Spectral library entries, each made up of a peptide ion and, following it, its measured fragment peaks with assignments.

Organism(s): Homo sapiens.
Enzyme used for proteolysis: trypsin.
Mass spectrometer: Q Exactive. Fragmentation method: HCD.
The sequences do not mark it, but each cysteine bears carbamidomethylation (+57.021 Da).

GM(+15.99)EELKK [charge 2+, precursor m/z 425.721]
110.071 Th / 20;
112.087 Th / 64;
113.071 Th / 126;
115.087 Th / 20;
124.035 Th / 15;
124.039 Th / 378;
129.102 Th / 437 = y1-18;
129.108 Th / 16;
130.086 Th / 159 = y1-17;
141.066 Th / 201 = b2-64;
147.113 Th / 248 = y1;
175.119 Th / 53;
183.091 Th / 53;
188.037 Th / 154;
199.086 Th / 42;
205.064 Th / 142 = b2;
208.834 Th / 40;
211.087 Th / 96;
217.097 Th / 72;
227.081 Th / 58;
229.129 Th / 16;
237.066 Th / 15;
242.186 Th / 79;
252.133 Th / 17;
254.129 Th / 89;
255.076 Th / 49;
259.092 Th / 75;
262.140 Th / 18;
270.107 Th / 59 = b3-64;
271.095 Th / 18;
272.189 Th / 15;
275.207 Th / 88 = y2;
282.123 Th / 46;
298.118 Th / 281;
303.883 Th / 19;
314.685 Th / 15 = y5-18(2+);
326.113 Th / 324;
334.106 Th / 39 = b3;
335.667 Th / 20;
353.197 Th / 89;
354.166 Th / 18 = internal-EEL-18;
365.211 Th / 92 = y6-64(2+);
372.175 Th / 24 = internal-EEL;
376.202 Th / 49;
384.716 Th / 62;
388.291 Th / 63 = y3;
393.721 Th / 316 = prec-64(2+);
397.186 Th / 999;
397.208 Th / 55 = y6(2+);
398.287 Th / 16;
399.150 Th / 61 = b4-64;
408.121 Th / 14;
409.219 Th / 39;
416.714 Th / 14 = prec-18(2+);
463.149 Th / 19 = b4;
471.266 Th / 15;
499.324 Th / 38 = y4-18;
500.272 Th / 16 = internal-EELK;
512.234 Th / 52 = b5-64;
517.333 Th / 98 = y4;
518.279 Th / 13;
628.367 Th / 108 = y5-18;
646.376 Th / 389 = y5;
658.342 Th / 21
P(correct): 99%

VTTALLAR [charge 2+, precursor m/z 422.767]
102.055 Th / 43;
111.092 Th / 25;
120.081 Th / 16;
128.107 Th / 205;
129.102 Th / 34;
130.086 Th / 26;
138.091 Th / 39;
145.097 Th / 64 = internal-TA-28;
155.081 Th / 26 = internal-TA-18;
155.118 Th / 43;
157.097 Th / 16;
157.134 Th / 18 = internal-AL-28;
158.092 Th / 30 = y1-17;
159.076 Th / 16;
173.092 Th / 70 = internal-TA;
173.128 Th / 331 = a2;
175.108 Th / 33 = internal-TT-28;
175.119 Th / 176 = y1;
183.113 Th / 99 = b2-18;
185.092 Th / 44 = internal-TT-18;
185.128 Th / 30 = internal-AL;
187.071 Th / 17;
197.128 Th / 20;
201.123 Th / 156 = b2;
203.103 Th / 28 = internal-TT;
210.123 Th / 25;
215.139 Th / 17;
229.129 Th / 37 = y2-17;
238.118 Th / 35;
239.150 Th / 20;
241.155 Th / 19;
246.156 Th / 79 = y2;
256.129 Th / 27 = internal-TTA-18;
266.150 Th / 34;
274.140 Th / 19 = internal-TTA;
284.160 Th / 64 = b3-18;
286.176 Th / 57 = internal-TAL;
298.213 Th / 16 = internal-ALL;
313.702 Th / 51 = y6-18(2+);
342.213 Th / 86 = y3-17;
351.202 Th / 16;
355.199 Th / 19 = b4-18;
355.221 Th / 395;
359.240 Th / 196 = y3;
385.219 Th / 29;
396.242 Th / 19;
399.260 Th / 18 = internal-TALL;
404.754 Th / 20;
431.272 Th / 19;
455.297 Th / 17 = y4-17;
470.308 Th / 20;
472.323 Th / 364 = y4;
498.303 Th / 26;
543.360 Th / 388 = y5;
600.383 Th / 44;
626.397 Th / 31 = y6-18;
631.351 Th / 52;
644.407 Th / 999 = y6;
701.429 Th / 21;
709.434 Th / 101;
727.445 Th / 35 = y7-18;
745.455 Th / 402 = y7;
755.439 Th / 57;
760.393 Th / 29
P(correct): 99%